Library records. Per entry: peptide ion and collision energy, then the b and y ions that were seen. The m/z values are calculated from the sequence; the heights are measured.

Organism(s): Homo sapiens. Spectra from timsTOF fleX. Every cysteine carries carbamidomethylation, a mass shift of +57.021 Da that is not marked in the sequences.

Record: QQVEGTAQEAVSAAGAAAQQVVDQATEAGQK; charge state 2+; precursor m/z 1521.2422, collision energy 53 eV
633.3203 23 y6
947.4429 21 y9
971.4429 53 b9
1042.4800 100 b10
1046.5112 32 y10

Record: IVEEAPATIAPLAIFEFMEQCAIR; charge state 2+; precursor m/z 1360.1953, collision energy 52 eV
639.3348 15 b6
811.4196 6 b8
907.4124 11 y7
924.5037 38 b9
995.5408 100 b10
1054.4808 29 y8
1276.7147 16 b13

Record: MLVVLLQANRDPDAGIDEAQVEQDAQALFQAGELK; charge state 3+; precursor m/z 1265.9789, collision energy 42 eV
792.4250 20 y7
853.9666 33 b16(2+)
868.5325 34 b8
887.9521 33 y16(2+)
905.5091 100 y8
911.4800 29 b17(2+)
923.4707 17 y17(2+)
976.0013 51 b18(2+)
976.5462 50 y9
982.5754 16 b9
987.9920 34 y18(2+)
1011.5198 30 b19(2+)
1045.5055 38 y19(2+)
1075.5492 76 b20(2+)
1102.0475 25 y20(2+)
1104.6047 13 y10
1125.0834 50 b21(2+)
1130.5582 33 y21(2+)
1138.6765 9 b10
1166.0768 7 y22(2+)
1175.6418 16 y11
1253.6339 7 b23(2+)
1253.7035 21 b11
1290.6688 42 y12
1465.7832 31 b13

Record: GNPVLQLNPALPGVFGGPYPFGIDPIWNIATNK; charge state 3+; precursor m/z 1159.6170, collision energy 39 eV
836.4625 100 b8
846.4468 83 y7
923.4803 93 y16(2+)
933.5153 91 b9
951.9911 79 y17(2+)
980.5018 98 y18(2+)
1004.5524 66 b10
1054.0360 78 y19(2+)
1056.5836 67 y9
1117.6365 97 b11
1132.0809 74 y21(2+)
1171.6106 100 y10
1180.6073 81 y22(2+)
1341.7162 55 y12

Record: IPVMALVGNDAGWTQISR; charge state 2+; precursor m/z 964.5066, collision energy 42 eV
781.4641 55 b8
895.5070 100 b9
918.4792 29 y8
1010.5339 67 b10
1033.5061 100 y9
1147.5491 48 y10

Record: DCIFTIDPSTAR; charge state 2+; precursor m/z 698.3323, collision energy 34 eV
276.0649 20 b2
759.3995 100 y7
860.4472 57 y8
1007.5156 29 y9
1120.5997 45 y10
1221.5457 49 b11

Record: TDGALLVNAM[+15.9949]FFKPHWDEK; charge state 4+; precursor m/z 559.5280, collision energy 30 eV
577.2617 74 y4
761.3922 71 b14(2+)
811.3734 51 y6
889.4402 100 y14(2+)
939.4683 20 y7
1086.5367 54 y8

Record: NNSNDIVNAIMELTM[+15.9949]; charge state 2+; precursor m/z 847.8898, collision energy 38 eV
658.2791 20 b6
757.3475 49 b7
824.3892 18 y7
871.3904 28 b8
938.4322 78 y8
942.4276 100 b9
1037.5006 49 y9
1055.5116 21 b10
1150.5846 37 y10